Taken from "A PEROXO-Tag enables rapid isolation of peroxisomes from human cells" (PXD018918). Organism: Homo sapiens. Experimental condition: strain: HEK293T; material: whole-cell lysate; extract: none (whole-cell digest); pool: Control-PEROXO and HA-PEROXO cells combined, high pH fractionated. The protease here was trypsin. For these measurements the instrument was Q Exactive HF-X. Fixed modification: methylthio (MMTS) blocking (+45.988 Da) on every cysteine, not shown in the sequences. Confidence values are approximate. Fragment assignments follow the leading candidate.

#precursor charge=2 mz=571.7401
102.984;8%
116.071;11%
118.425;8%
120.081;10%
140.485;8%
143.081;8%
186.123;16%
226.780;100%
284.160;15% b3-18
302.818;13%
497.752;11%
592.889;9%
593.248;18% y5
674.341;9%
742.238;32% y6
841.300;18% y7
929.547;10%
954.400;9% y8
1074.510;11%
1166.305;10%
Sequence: STLVCPECAK (prob. 90%)
Calculated monoisotopic mass: 1141.4640 Da; Precursor error: +1.4 ppm; Observed mass: 1141.466 Da; Order not fixed by the main ion series: S1-T2, P6-K10